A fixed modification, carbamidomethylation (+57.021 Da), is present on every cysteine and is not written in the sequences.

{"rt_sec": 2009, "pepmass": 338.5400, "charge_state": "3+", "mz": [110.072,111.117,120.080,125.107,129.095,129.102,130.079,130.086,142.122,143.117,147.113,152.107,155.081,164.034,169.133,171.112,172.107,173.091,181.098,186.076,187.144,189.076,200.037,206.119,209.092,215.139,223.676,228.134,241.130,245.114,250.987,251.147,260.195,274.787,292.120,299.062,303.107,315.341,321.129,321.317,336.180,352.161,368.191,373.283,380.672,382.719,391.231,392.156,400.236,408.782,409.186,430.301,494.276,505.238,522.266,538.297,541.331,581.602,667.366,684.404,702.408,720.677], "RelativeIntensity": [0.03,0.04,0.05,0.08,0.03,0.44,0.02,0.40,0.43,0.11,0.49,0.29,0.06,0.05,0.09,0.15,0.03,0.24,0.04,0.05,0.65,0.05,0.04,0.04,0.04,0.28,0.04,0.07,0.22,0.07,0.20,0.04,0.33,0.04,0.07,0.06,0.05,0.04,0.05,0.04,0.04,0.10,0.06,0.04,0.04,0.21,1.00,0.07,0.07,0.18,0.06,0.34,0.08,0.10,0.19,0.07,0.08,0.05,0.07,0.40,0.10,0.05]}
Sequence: LTPGSQGLLK
Confidence in the match: high
Close rivals: none
Modified residues: none
Elemental formula: C45H80N12O14
Theoretical neutral mass: 1012.5917 Da
Precursor mass error: +6.4 ppm
Matched intensity: 55%
Source protein: Zinc finger protein with KRAB and SCAN domains 4 (ZKSCAN4, Q969J2)
Residues: 213-222
Species: Homo sapiens
Precursor neutral mass: 1012.598 Da
Peak identities:
129.10 y1-H2O
130.09 y1-NH3
143.12 int. GL-CO
147.11 y1
155.08 int. PG
171.11 int. GL
187.14 y3(2+)
215.14 b2
260.20 y2
373.28 y3
391.23 y8-H2O(2+)
400.24 y8(2+)
430.30 y4
541.33 y5-NH3
684.40 y7-H2O
702.41 y7

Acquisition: Origin (species): Homo sapiens. Digestion of the proteins employed trypsin. Fragmentation = HCD.